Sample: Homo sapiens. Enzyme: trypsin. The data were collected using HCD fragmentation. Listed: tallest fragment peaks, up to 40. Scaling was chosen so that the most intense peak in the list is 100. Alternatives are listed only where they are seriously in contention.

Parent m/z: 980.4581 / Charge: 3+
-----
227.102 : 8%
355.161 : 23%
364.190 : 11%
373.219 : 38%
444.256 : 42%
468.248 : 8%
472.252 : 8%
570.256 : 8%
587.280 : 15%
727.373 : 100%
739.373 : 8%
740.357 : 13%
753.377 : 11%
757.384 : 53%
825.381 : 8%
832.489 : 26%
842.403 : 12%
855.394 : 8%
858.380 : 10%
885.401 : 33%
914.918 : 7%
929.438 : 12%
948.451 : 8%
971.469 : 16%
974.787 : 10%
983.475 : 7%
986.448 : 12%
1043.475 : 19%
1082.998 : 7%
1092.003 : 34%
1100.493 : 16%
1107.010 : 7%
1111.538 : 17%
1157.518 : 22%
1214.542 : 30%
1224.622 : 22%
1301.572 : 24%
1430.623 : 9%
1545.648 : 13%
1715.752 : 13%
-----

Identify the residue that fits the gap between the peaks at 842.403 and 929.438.
The gap amounts to 87.035; the matching residue is serine (S) at residue mass 87.032.

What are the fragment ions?
y3 373.219
y4 444.256
y7 727.373
y7^2+ 364.190
y8 842.403
y9 929.438
y10 986.448
y11 1043.475
y12 1100.493
y13 1157.518
y14 1214.542
y15 1301.572
y16 1430.623
y17 1545.648
y19 1715.752
y19^2+ 858.380
y20^2+ 914.918
y23^2+ 1092.003
b8 757.384
b10 983.475
b11 1111.538
b12 1224.622
b24^2+ 1107.010
y8-NH3 825.381
y13-H2O^2+ 570.256
y23-H2O^2+ 1082.998
b8-H2O 739.373
b8-NH3 740.357
parent-NH3^3+ 974.787
internal PE 227.102
internal PEQ 355.161
internal PEQI 468.248

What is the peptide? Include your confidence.
#1 GIDKTNGAPEQIGLDESGGGGGSDPGEAPTR | very high

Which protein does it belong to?
Cyclin-dependent kinase 16 (CDK16, Q00536), residues 20 to 50.